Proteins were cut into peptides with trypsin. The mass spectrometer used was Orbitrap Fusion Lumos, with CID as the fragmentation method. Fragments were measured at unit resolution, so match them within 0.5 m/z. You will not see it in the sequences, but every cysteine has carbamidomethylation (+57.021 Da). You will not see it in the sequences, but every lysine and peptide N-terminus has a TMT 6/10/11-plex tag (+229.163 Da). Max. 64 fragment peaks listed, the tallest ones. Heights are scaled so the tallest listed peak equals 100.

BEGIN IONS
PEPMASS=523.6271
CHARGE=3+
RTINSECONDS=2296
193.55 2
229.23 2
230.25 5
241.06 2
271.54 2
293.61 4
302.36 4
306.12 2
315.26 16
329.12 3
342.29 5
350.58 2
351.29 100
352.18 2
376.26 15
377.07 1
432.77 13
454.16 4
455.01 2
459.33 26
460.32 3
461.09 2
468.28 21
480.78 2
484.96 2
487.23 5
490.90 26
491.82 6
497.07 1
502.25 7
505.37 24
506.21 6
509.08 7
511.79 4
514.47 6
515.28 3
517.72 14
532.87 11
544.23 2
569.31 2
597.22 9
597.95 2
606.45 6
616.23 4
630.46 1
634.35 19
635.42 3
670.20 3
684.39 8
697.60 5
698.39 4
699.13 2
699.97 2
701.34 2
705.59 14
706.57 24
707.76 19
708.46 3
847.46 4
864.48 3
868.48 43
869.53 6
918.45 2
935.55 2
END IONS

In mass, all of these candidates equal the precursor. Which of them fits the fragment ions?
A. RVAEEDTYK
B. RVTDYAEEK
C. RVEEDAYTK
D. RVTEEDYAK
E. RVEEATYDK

B, that is, RVTDYAEEK. The b and y ions that match come to 5 for A, 17 for B, 4 for C, 7 for D and 5 for E.

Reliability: firm
Identified fragments: 351.29 b4^2+, 376.26 y1, 377.07 y1 iso1, 432.77 b5^2+, 459.33 b6-18^2+, 468.28 b6^2+ or b2-17, 505.37 y2, 506.21 y2 iso1, 517.72 precursor-18^3+, 532.87 b7^2+, 597.22 b8^2+, 634.35 y3, 635.42 y3 iso1, 684.39 b4-17, 701.34 b4, 847.46 b5-17, 864.48 b5, 868.48 y5, 869.53 y5 iso1, 935.55 b6